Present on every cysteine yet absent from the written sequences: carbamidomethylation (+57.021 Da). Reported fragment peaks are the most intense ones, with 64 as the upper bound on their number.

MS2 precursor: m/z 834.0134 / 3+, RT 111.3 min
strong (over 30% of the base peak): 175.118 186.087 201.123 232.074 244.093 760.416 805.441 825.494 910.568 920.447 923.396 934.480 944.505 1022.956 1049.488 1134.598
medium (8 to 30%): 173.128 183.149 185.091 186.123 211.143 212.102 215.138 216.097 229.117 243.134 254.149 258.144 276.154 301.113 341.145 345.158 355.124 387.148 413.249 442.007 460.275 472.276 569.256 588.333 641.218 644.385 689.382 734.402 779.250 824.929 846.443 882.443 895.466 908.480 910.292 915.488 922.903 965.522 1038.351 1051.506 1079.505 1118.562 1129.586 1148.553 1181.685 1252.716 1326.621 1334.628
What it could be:
1. NADM[+15.9949]SEDMQQDAVECATQALEK (highly likely)
2. NADMSEDM[+15.9949]QQDAVECATQALEK (less likely)
PTMs: oxidation on M4
Chemical formula: C97H158N28O43S3
Error: -0.6 ppm
Cleavages seen: 14 of 21
From protein: Dynein light chain (dynll1, A0A671YLY3)
Residues: 10-31
Taxon: Sparus aurata
Interpreted peaks (first sequence): b2 at 186.087; y2-H2O at 258.144; y2 at 276.154; b3 at 301.113; y4 at 460.275; y5 at 588.333; y6 at 689.382; y7 at 760.416; b7 at 779.250; b8 at 910.292; y8 at 920.447; b9 at 1038.351; y9 at 1049.488; y10 at 1148.553; y12 at 1334.628

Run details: organism=Sparus aurata. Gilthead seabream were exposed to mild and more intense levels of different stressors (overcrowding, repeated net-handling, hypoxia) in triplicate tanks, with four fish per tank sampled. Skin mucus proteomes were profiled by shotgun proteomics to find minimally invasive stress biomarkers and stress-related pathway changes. Sample conditions: material: skin mucus; treatment: hypoxia. The proteins had been digested by trypsin. Which instrument? Q Exactive.